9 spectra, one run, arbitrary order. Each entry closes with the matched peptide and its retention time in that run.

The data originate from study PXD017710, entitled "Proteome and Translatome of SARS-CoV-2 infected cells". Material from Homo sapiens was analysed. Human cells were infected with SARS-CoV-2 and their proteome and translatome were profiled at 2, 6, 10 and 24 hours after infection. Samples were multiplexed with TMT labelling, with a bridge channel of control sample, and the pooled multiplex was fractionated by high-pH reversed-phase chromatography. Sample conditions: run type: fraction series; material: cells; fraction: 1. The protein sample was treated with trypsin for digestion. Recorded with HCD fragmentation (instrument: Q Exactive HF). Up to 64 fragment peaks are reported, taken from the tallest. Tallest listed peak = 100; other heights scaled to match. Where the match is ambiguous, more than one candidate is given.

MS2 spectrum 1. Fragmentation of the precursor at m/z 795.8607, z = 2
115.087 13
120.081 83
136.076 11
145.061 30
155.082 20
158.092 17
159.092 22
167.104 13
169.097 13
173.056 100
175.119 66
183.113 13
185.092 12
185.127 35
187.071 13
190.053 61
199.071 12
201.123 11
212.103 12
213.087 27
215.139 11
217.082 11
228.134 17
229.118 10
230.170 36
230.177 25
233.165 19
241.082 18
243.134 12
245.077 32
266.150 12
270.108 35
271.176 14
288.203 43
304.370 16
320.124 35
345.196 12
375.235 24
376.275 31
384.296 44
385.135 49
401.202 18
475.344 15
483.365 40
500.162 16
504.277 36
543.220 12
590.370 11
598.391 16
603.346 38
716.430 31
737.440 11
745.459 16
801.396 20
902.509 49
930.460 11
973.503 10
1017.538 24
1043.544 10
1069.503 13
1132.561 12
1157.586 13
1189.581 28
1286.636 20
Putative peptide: [+42.0106]-M[+15.9949]DPGDDWLVESLR [near certain]
Interpreted peaks: y1 175.119, b1 190.053, internal DPGD 385.135, y7 902.509, y2 288.203, y5 603.346, y4 504.277, internal DPG 270.108, y6 716.430, y10 1189.581, y3 375.235, y8 1017.538, imm. W 159.092, y11 1286.636, b2-CH4SO 241.082, y1-NH3 158.092, y2-NH3 271.176, y9 1132.561
Eluted at 119.2 min

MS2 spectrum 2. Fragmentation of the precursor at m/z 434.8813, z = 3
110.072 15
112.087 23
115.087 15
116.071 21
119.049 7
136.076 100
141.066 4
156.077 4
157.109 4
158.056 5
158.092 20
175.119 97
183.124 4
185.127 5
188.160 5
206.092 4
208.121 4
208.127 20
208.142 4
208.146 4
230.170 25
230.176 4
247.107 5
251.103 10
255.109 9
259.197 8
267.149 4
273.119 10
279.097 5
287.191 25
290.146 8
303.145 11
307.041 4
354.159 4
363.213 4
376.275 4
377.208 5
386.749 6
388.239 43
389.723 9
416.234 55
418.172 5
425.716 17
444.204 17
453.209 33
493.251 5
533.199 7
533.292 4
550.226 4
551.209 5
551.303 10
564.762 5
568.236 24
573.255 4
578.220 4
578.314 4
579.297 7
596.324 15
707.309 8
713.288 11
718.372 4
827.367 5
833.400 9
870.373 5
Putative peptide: [+229.1629]-GEYRDYDR [near certain]
Interpreted peaks: imm. Y 136.076, y1 175.119, b2 416.234, a2 388.239, y3 453.209, whole tag 230.170, b1 287.191, y4 568.236, imm. R-NH3 112.087, y1-NH3 158.092, b5^2 425.716, y6^2 444.204, internal DY-CO 251.103, y2-NH3 273.119, a3 551.303, b5-NH3 833.400, y5-NH3 707.309, y2 290.146, a1 259.197, b3 579.297, internal DY 279.097, b7^2 564.762, y4-NH3 551.209, y6-NH3 870.373, y4-H2O 550.226, y5-NH3^2 354.159, b4-NH3 718.372, y1-H2O 157.109
Eluted at 11.6 min

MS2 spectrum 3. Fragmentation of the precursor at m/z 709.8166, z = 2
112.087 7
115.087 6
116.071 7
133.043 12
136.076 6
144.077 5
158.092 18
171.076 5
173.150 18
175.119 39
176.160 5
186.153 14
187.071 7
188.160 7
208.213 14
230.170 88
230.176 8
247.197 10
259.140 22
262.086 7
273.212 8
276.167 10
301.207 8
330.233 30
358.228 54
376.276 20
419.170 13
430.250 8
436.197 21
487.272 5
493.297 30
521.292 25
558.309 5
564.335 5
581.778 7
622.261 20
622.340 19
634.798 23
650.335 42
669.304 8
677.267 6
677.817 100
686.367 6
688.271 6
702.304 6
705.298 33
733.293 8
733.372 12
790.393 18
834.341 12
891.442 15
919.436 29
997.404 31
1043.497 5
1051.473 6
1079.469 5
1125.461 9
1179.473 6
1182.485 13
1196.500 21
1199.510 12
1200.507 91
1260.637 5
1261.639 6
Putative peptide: [+229.1629]-QYEM[+15.9949]GEC[+57.0215]TR [near certain]
Interpreted peaks: parent-CH4SO^2 677.817, whole tag 230.170, b1 358.228, b3 650.335, y1 175.119, y6-CH4SO 705.298, y8-CH4SO 997.404, a2 493.297, a1 330.233, b6-CH4SO 919.436, b2 521.292, y2-NH3 259.140, y3 436.197, y5 622.261, a3 622.340, b5-CH4SO 790.393, y1-NH3 158.092, y3-NH3 419.170, imm. C(cam) 133.043, b4-CH4SO 733.372, y7-CH4SO 834.341, y2 276.167, b7-H2O 1125.461, imm. R-NH3 112.087, imm. Y 136.076, b7-CH4SO 1079.469
Eluted at 11.6 min

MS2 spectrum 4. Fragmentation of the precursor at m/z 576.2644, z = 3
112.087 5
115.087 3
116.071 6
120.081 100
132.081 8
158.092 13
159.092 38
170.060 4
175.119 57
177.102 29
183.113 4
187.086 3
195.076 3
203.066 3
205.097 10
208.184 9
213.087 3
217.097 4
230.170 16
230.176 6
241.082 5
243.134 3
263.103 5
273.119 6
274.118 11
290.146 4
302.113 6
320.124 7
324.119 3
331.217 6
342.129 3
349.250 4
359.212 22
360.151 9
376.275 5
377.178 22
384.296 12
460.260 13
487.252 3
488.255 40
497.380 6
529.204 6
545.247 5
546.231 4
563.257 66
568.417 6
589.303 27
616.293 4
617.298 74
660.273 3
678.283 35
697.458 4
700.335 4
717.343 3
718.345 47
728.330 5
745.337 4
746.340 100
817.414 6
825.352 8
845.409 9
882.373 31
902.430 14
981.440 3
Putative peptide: [+229.1629]-EEEEVGFDWSDR [near certain]
Interpreted peaks: imm. F 120.081, b4 746.340, b3 617.298, y4 563.257, y1 175.119, a4 718.345, b2 488.255, imm. W 159.092, y5 678.283, y7 882.373, internal GF-CO 177.102, a3 589.303, y3 377.178, b1 359.212, whole tag 230.170, b6 902.430, a2 460.260, y1-NH3 158.092, internal WS 274.118, internal GF 205.097, b5 845.409, y3-NH3 360.151, y6 825.352, internal GFD 320.124, a1 331.217, internal DW 302.113, a5 817.414, y2-NH3 273.119, internal FD 263.103, y4-H2O 545.247, imm. R-NH3 112.087, b4-H2O 728.330, y2 290.146, y4-NH3 546.231, y5-H2O 660.273, internal SD 203.066, y8 981.440
Eluted at 72.2 min

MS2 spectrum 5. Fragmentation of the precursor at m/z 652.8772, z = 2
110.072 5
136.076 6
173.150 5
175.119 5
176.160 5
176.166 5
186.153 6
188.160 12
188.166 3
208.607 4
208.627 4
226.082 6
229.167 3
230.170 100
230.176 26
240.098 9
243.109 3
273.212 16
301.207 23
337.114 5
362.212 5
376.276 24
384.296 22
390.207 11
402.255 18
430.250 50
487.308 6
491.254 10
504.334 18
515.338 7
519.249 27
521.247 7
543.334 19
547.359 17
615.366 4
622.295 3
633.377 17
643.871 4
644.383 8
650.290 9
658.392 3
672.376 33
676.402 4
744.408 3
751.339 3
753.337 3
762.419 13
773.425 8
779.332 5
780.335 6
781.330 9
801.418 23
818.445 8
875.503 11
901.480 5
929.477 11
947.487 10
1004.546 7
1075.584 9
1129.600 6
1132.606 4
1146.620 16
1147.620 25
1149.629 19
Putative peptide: [+229.1629]-AELEEQK[+229.1629] [near certain]
Interpreted peaks: whole tag 230.170, b2 430.250, b4 672.376, y1 376.276, b1 301.207, b5 801.418, b3 543.334, y2 504.334, a2 402.255, y3 633.377, a1 273.212, y4 762.419, b6 929.477, y5 875.503, a4 644.383, a5 773.425, y6 1004.546, a3 515.338, y2-NH3 487.308, a6 901.480, y3-H2O 615.366, parent-H2O^2 643.871, y4-H2O 744.408
Eluted at 30.5 min

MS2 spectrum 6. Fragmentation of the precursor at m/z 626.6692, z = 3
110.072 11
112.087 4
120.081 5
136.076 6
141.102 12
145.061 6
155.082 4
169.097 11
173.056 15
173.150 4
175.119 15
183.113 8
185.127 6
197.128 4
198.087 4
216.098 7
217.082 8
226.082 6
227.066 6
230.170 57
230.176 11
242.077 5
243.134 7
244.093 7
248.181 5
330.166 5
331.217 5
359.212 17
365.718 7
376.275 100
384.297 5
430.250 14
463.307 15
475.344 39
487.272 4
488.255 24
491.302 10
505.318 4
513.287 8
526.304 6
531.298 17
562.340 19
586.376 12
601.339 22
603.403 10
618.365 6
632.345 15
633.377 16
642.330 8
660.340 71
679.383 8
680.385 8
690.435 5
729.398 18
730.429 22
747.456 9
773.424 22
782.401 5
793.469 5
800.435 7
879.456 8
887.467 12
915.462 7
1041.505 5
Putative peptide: [+229.1629]-EATELNEDGSQVK[+229.1629] [near certain]
Interpreted peaks: y1 376.275, b4 660.340, whole tag 230.170, y2 475.344, b5 773.424, y5-NH3 730.429, b3 531.298, b1 359.212, a4 632.345, internal DG 173.056, b2 430.250, b6 887.467, y3-NH3 586.376, y3 603.403, y5 747.456, b3-H2O 513.287, b4-H2O 642.330, internal SQ 216.098, internal NE 244.093, y5-NH3^2 365.718, internal EL 243.134, internal GS 145.061, internal NE-H2O 226.082, a1 331.217, y4 690.435, internal SQ-H2O 198.087
Eluted at 40.9 min

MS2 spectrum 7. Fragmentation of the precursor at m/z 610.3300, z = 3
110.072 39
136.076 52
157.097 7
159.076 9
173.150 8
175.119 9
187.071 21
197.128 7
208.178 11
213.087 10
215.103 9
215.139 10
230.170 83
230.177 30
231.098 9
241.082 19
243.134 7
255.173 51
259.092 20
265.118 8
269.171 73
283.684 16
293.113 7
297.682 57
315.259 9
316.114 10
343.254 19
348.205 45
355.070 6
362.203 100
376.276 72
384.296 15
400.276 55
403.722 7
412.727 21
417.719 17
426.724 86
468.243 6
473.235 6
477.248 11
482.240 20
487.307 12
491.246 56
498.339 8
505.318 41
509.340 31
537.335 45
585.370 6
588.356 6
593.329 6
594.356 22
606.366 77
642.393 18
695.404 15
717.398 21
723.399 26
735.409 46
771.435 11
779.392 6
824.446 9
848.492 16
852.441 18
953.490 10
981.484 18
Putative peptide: [+229.1629]-LGHGEEELETEK[+229.1629] [near certain]
Interpreted peaks: b5^2 362.203, b6^2 426.724, whole tag 230.170, y3 606.366, b3^2 269.171, y1 376.276, b4^2 297.682, b7^2 491.246, b2 400.276, y4 735.409, b3 537.335, y2 505.318, imm. H 110.072, a3 509.340, b5 723.399, b4 594.356, y4-H2O 717.398, internal GE 187.071, internal EE 259.092, b7-H2O^2 482.240, b1 343.254, internal EE-H2O 241.082, b6 852.441, b7 981.484, b6-H2O^2 417.719, y5 848.492, a5 695.404, y2-H2O 487.307, internal GEE 316.114, internal ET-H2O 213.087, a7 953.490, internal EL-CO 215.139, a6 824.446, a1 315.259, internal GE-CO 159.076, internal ET 231.098, internal EL 243.134, y3-H2O 588.356
Eluted at 43.2 min

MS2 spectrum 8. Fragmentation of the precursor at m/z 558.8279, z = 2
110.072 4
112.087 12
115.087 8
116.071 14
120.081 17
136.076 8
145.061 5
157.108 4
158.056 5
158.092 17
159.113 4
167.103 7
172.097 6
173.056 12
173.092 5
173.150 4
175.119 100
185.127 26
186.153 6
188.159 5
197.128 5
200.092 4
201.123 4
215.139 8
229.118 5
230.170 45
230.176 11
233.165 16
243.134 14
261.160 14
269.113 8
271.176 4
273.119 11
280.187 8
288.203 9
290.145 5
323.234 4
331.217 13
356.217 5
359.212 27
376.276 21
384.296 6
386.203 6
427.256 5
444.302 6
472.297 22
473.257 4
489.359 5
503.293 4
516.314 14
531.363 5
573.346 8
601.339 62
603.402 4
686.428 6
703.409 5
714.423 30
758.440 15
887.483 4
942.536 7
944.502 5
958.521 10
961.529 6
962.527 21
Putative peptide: [+229.1629]-ELELLDR [near certain]
Interpreted peaks: y1 175.119, b3 601.339, whole tag 230.170, b4 714.423, b1 359.212, b2 472.297, y1-NH3 158.092, y6 758.440, y4 516.314, internal LE 243.134, a1 331.217, imm. R-NH3 112.087, y2-NH3 273.119, a3 573.346, internal LE-CO 215.139, b6 942.536, a4 686.428, a2 444.302, y3-NH3 386.203, y2 290.145, internal LEL 356.217, internal LD 229.118, internal LD-CO 201.123, y1-H2O 157.108
Eluted at 68.4 min

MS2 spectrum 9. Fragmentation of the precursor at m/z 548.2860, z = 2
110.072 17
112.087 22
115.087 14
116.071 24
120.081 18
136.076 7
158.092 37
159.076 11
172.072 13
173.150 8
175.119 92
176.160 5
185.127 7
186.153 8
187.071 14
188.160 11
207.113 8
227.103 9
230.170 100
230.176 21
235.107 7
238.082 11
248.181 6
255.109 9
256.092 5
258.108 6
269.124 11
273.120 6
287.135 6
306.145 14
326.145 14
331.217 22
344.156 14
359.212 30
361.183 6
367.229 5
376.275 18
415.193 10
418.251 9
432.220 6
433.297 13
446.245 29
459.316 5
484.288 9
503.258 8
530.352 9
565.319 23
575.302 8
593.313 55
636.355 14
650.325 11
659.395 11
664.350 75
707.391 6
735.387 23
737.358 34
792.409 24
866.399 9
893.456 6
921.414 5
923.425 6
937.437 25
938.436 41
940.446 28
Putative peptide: [+229.1629]-ESFAAGER [near certain]
Interpreted peaks: whole tag 230.170, y1 175.119, b4 664.350, b3 593.313, y1-NH3 158.092, y7 737.358, b1 359.212, b2 446.245, b6 792.409, a3 565.319, b5 735.387, imm. R-NH3 112.087, a1 331.217, imm. F 120.081, internal GE 187.071, internal SFA 306.145, y3-NH3 344.156, a4 636.355, y6 650.325, internal GE-CO 159.076, y4-NH3 415.193, a2 418.251, y5 503.258, internal SF-CO 207.113, b3-H2O 575.302, internal SF 235.107, y3 361.183, y2-NH3 287.135, a5 707.391, y4 432.220, internal AGE 258.108
Eluted at 19.4 min